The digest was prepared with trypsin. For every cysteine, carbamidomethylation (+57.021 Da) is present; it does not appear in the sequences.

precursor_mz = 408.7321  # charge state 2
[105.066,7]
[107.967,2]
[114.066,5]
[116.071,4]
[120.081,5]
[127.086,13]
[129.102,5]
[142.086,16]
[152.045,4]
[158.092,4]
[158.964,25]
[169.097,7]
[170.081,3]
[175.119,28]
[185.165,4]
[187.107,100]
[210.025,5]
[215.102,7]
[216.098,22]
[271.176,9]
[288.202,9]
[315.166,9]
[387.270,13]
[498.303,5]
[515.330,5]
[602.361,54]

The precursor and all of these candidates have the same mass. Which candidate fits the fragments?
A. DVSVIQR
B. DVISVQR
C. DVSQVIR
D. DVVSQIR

C (DVSQVIR).

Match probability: 99%
Explained peaks: {"a_2": 187.107, "y_5": 602.361, "y_1": 175.119, "int SQ": 216.098, "y_3": 387.270, "int VSQ": 315.166, "y_2": 288.202, "y_2-NH3": 271.176, "b_2": 215.102, "y_4": 515.330, "y_4-NH3": 498.303, "y_1-NH3": 158.092}